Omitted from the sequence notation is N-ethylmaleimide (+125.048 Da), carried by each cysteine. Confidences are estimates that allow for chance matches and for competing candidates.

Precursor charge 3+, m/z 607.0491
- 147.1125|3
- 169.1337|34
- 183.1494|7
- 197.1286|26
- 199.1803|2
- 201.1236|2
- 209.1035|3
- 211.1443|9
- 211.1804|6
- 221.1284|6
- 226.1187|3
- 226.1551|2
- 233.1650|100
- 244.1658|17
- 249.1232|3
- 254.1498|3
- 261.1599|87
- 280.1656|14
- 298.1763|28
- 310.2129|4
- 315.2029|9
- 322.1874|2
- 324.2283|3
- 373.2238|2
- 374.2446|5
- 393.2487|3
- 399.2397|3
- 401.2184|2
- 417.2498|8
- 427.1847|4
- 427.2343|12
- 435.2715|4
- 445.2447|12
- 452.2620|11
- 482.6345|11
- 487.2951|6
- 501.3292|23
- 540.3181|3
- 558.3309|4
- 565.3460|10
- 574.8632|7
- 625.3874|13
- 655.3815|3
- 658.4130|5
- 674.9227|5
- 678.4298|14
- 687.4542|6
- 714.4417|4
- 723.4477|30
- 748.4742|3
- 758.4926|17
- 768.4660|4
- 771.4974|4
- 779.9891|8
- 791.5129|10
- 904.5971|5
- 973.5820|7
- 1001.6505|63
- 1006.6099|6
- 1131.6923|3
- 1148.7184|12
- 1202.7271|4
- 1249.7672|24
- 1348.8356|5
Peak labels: 147.11 = y1 +K, 244.17 = y2 +P, 315.20 = y3 +A, 452.26 = y4 +H, 565.35 = y5 +L, 678.43 = y6 +L, 791.51 = y7 +I, 904.60 = y8 +L, 1001.65 = y9 +P, 501.33 = y9(2+), 1148.72 = y10 +F, 574.86 = y10(2+), 1249.77 = y11 +T, 625.39 = y11(2+), 1348.84 = y12 +V, 674.92 = y12(2+), 723.45 = y13(2+) +P, 482.63 = y13(3+), 779.99 = y14(2+) +L, 261.16 = b2 +FL, 374.24 = b3 +L, 226.16 = y2-H2O, 298.18 = y3-NH3, 1131.69 = y10-NH3, 714.44 = y13-H2O(2+), 233.17 = a2, 169.13 = int. PV-CO, 183.15 = int. LP-CO, 197.13 = int. PV, 201.12 = int. VT, 209.10 = int. HA, 211.14 = int. LP, 221.13 = int. TF-CO, 249.12 = int. TF, 310.21 = int. LPV, 322.19 = int. LHA, 324.23 = int. LLP, 435.27 = int. LLHA, 445.24 = int. PVTF, 655.38 = int. PVTFPL, 687.45 = int. PLILLH
Call: FLLPVTFPLILLHAPK
Assignment confidence: high
PTMs: none
Formula: C93H147N19O18
Bonds covered: 14 of 15
Protein match: GPI mannosyltransferase 4 (PIG-Z, Q8MT80)
Observed mass: 1818.125 Da

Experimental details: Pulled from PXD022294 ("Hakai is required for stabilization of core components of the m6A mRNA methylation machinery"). The sample material stems from Drosophila melanogaster. Sample details: strain: S2R+; material: cells; genotype: control knockdown (lacZ dsRNA). Digestion enzyme: trypsin. Measured on Q Exactive Plus (HCD).